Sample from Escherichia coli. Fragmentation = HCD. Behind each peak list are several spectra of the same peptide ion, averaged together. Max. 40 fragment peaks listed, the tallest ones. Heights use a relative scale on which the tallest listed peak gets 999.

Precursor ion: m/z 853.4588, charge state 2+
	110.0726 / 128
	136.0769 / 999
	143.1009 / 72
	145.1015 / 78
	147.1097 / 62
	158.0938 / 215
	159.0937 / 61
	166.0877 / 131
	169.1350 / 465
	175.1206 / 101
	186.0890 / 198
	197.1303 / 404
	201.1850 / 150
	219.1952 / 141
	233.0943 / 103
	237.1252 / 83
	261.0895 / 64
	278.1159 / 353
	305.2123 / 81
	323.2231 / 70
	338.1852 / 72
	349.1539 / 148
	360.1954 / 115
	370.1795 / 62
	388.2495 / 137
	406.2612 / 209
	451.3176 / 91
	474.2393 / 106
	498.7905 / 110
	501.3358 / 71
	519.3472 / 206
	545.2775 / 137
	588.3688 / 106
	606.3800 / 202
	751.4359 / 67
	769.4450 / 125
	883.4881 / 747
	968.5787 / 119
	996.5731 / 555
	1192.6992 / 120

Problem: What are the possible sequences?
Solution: [+304.2054]-TISYNLPVYNAF
Match confidence: 99%

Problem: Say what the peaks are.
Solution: 136.0769 Imm-Y; 883.4881 b5; 996.5731 b6; 169.1350 internal-PV-28; 197.1303 internal-PV; 278.1159 internal-YN; 158.0938 internal-NA-28; 406.2612 b1; 519.3472 b2; 606.3800 b3; 186.0890 internal-NA; 349.1539 internal-YNA; 545.2775 internal-PVYNA; 166.0877 y1; 769.4450 b4; 1192.6992 b8; 968.5787 a6; 360.1954 internal-PVY; 474.2393 internal-PVYN; 588.3688 b3-18; 237.1252 y2; 305.2123 cleaved tag; 501.3358 b2-18; 751.4359 b4-18; 159.0937 internal-NA-28 iso1

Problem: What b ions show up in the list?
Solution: b1, b2, b3, b4, b5, b6 and b8.

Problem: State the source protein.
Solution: Curved DNA-binding protein (cbpA, P36659), residues 138 to 149.

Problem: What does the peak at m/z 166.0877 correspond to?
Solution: The peak at m/z 166.0877 comes from y1, that is, the last residue (F), charge 1+.